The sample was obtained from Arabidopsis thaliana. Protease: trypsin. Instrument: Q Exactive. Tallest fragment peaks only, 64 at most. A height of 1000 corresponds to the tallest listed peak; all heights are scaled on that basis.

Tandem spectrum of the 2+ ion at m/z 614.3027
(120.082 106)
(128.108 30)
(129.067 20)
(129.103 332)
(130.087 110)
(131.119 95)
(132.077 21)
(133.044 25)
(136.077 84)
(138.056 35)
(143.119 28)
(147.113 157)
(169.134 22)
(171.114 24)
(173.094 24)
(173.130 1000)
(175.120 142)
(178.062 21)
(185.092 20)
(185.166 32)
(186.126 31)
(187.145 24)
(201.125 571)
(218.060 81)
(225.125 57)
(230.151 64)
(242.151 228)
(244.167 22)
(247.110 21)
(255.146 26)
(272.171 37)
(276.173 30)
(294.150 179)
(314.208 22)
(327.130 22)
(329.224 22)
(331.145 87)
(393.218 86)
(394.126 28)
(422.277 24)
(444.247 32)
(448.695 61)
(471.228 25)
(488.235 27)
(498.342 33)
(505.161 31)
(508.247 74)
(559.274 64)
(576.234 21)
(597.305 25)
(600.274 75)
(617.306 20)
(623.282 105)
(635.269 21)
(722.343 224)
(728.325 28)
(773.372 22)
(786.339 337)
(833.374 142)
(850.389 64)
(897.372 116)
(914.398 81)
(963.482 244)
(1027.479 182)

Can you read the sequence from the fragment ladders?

Charge 2+ and m/z 614.3027 put the neutral mass of the precursor at 1226.591 Da.

From a start of water plus a proton (19.018), the y ions read from the C-terminal end:
y1 147.113: +128.095 = K
y2 294.150: +147.037 = M(+15.99)
y3 393.218: +99.068 = V
y4 508.247: +115.029 = D
y5 623.282: +115.035 = D
y6 786.339: +163.057 = Y
y7 914.398: +128.059 = Q
y8 1027.479: +113.081 = L/I
Between the last y ion and the whole peptide (MH+): 200.12 = maybe L/I + S, or T + V; order not shown

The b series is read from the N-terminus and starts from a proton (1.007):
b2 201.125: +200.118 = maybe L/I + S, or T + V; order not shown
b3 314.208: +113.083 = L/I

What the steps support is <gap 200.118>LQYDDVM[+15.9949]K; they leave the rest open. L is written for L/I.

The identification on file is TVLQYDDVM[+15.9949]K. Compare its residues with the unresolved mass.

TV accounts for the 200.118 gap (calc. 200.116).
Total: 1226.585 Da calculated, 1226.591 Da from the precursor.

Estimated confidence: 99%
What each peak is:
y1: 147.113
y2: 294.150
y3: 393.218
y4: 508.247
y5: 623.282
y6: 786.339
y7: 914.398
y8: 1027.479
b2: 201.125
b3: 314.208
y1-H2O: 129.103
y1-NH3: 130.087
y2-CH4SO: 230.151
y4-CH4SO: 444.247
y5-CH4SO: 559.274
y6-CH4SO: 722.343
y7-NH3: 897.372
y7-H2O(2+): 448.695
y8-CH4SO: 963.482
a2: 173.130
int. LQ: 242.151
int. YDD: 394.126
Imm-Y: 136.077